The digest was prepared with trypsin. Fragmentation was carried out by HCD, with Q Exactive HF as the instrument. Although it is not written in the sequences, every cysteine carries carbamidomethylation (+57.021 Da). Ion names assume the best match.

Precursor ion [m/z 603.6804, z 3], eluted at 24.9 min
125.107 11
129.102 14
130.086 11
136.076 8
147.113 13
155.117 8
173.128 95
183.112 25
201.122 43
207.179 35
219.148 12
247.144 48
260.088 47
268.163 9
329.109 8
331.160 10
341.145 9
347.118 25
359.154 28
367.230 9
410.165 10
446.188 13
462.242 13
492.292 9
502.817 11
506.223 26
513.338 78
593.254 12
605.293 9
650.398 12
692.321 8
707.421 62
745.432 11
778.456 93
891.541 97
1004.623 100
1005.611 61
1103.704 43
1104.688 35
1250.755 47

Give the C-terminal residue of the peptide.
Residue: lysine (K).

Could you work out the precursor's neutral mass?
1808.019 Da, calculated as (m/z − 1.00728) × 3.

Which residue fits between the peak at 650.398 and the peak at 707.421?
Measured gap 57.023 versus residue mass 57.021: a match to glycine (G).

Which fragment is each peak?
y1-H2O (129.102); y1-NH3 (130.086); y1 (147.113); a2 (173.128); b2-H2O (183.112); b2 (201.122); int(VF-CO) (219.148); int(VF) (247.144); int(SGD) (260.088); int(PVA) (268.163); int(SSGD) (347.118); int(SGDV) (359.154); y10(2+) (502.817); y5 (513.338); y6 (650.398); y7 (707.421); y8 (778.456); y9 (891.541); y10 (1004.623); y11 (1103.704); y12 (1250.755)

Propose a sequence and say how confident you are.
LSSGDVFVILAGHPVAVK
Estimated probability: 0.99
Competing matches: none

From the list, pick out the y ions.
y1, y5, y6, y7, y8, y9, y10, y11 and y12.

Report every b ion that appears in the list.
b2.

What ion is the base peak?
It is y10 at m/z 1004.623: the last 10 residues (ILAGHPVAVK), charge 1+.

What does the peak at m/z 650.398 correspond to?
For m/z 650.398, the assignment is y6: the last 6 residues (HPVAVK), charge 1+.